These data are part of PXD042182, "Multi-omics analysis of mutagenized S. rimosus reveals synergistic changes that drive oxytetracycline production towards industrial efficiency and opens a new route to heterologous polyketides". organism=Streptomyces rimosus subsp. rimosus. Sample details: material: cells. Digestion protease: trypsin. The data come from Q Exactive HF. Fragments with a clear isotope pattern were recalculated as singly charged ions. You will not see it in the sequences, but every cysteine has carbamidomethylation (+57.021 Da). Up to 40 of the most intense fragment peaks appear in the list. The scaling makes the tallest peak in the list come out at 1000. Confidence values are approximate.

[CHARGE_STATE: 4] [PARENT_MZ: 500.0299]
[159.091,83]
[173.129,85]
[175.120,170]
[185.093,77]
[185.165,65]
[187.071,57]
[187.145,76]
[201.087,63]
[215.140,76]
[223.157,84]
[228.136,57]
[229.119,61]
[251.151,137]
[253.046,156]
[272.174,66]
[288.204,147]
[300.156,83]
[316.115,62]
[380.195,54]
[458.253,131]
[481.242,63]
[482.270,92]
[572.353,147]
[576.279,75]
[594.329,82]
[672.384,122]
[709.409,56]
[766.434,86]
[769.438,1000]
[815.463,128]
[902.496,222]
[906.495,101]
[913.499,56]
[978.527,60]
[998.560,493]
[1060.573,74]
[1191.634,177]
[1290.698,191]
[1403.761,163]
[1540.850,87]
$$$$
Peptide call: LTELHIVN(deam)GLHPTLPWR [95%]
Chemical formula: C93H145N25O24
Calculated mass: 1996.0894 Da
Matched intensity: 51%
Cleavages seen: 11 of 16
Protein match: Aminodeoxyfutalosine synthase (mqnE1, A0ABY3Z389)
Position in protein: 108-124
Protein's organism: Streptomyces rimosus
Annotation: 175.120 y1 | 458.253 y3 | 672.384 y5 | 769.438 y6 | 906.495 y7 | 1191.634 y10 | 1290.698 y11 | 1540.850 y13 | 215.140 b2 | 594.329 b5 | 978.527 b9 | 187.145 a2 | 223.157 int(LH-CO) | 251.151 int(LH) | 380.195 int(ELH) | 481.242 int(TELH) | 159.091 imm. W